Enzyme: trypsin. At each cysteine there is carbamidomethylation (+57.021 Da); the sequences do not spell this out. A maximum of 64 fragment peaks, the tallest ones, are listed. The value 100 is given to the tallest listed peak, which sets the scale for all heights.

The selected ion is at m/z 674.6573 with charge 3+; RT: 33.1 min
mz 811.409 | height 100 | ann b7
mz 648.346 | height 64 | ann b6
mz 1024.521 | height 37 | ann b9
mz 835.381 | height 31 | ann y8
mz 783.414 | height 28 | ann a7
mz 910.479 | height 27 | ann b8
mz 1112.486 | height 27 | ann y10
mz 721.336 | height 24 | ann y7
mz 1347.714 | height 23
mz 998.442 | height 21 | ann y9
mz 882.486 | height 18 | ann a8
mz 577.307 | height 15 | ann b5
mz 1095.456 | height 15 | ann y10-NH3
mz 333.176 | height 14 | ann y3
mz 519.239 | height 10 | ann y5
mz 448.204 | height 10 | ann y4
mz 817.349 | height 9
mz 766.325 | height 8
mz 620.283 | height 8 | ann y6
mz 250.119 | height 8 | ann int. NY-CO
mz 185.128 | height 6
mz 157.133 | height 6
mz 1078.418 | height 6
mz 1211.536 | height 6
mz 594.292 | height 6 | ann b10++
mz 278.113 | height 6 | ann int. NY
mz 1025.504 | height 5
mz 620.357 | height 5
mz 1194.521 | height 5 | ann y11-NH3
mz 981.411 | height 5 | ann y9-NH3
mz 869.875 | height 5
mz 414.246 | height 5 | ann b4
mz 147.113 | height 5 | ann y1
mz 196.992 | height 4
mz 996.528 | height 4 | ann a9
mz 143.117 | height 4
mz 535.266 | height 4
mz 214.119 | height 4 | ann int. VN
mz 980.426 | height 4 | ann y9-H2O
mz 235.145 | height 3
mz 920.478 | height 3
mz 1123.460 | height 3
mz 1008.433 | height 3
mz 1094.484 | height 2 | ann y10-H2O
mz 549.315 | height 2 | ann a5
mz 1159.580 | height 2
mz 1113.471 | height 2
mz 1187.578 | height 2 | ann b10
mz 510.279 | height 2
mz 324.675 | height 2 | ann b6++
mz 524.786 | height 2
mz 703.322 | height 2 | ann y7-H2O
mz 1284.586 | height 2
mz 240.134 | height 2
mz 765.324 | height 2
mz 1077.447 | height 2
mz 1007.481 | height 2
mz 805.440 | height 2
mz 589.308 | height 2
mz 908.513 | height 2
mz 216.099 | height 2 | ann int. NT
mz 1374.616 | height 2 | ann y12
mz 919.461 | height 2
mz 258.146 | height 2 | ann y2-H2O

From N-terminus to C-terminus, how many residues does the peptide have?
18 residues in total.

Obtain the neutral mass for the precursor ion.
Taking the proton mass 1.00728 off the m/z and then multiplying by 3 gives 2020.950 Da.

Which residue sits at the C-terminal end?
K = lysine.

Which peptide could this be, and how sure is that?
RSLGYAYVNYNTTADGEK
How sure: confident

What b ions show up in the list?
b4, b5, b6, b7, b8, b9 and b10.

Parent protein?
Polyadenylate-binding protein (SMACR_03445, A0A8S8ZXM2), residues 100 to 117.